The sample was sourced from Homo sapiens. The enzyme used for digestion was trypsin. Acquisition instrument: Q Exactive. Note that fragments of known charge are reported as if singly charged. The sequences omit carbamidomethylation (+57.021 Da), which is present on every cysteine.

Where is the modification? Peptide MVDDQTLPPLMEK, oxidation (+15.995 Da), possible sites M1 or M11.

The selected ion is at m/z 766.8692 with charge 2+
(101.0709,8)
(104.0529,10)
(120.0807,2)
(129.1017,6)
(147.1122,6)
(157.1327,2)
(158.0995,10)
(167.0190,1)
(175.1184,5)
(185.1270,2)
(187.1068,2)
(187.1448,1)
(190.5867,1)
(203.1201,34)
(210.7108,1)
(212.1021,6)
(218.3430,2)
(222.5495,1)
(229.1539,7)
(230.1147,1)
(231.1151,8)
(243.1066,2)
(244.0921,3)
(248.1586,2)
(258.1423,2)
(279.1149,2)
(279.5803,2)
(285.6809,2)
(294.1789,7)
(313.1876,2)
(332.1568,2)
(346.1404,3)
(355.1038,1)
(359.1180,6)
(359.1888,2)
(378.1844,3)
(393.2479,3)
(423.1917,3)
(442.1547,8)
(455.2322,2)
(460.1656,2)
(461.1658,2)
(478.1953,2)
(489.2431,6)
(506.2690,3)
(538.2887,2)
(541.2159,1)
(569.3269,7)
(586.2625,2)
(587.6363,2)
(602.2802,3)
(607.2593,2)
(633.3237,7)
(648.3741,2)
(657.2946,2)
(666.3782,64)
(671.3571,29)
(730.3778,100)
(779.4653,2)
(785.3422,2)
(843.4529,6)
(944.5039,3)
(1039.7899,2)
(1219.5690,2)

Supporting ion data: b2 at 231.1151, y5 at 633.3237 and y6 at 730.3778. Fit: M11, not M1. The site is M11, and the peptide is written MVDDQTLPPLM[Oxidation]EK.

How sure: secure
Marked peaks: y1 (147.1122), y3 (423.1917), y5 (633.3237), y6 (730.3778), y7 (843.4529), y8 (944.5039), b2 (231.1151), b3 (346.1404), b4 (461.1658), y1-H2O (129.1017), y2-H2O (258.1423), y3-CH4SO (359.1888), y5-CH4SO (569.3269), y6-CH4SO (666.3782), y7-CH4SO (779.4653), b7-H2O (785.3422), a2 (203.1201), internal DQ (244.0921), internal DDQ (359.1180), internal PPLM[Oxidation] (455.2322), internal DDQT (460.1656), immonium Q (101.0709), immonium M (104.0529)